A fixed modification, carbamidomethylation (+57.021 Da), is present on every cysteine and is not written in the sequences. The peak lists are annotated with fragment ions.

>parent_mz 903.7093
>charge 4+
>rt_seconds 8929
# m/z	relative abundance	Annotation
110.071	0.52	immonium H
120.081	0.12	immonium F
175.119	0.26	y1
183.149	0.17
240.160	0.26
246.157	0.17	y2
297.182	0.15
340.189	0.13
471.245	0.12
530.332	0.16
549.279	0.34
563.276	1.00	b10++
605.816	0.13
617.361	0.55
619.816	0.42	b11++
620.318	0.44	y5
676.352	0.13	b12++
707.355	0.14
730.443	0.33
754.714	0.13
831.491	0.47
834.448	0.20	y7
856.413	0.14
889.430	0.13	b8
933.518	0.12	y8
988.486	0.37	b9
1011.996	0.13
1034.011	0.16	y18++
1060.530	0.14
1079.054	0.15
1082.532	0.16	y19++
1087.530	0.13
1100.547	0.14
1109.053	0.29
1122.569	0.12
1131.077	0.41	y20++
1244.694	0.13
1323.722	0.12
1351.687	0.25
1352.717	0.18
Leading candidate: SGNTFRPEVHLLPPPSEELALNELVTLTCLAR and a calcium ion in place of two protons (+37.947 Da), position not fixed by the fragments, probability 40%
Observed mass: 3610.808 Da

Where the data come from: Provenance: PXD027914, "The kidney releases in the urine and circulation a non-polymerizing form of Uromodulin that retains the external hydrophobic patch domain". The sample under study is from Homo sapiens. Sample details: material: urine; method: Orbitrap Exploris 480, FAIMS 3 compensation voltages, 180 min gradient. Protease: trypsin. MS/MS fragmentation: HCD.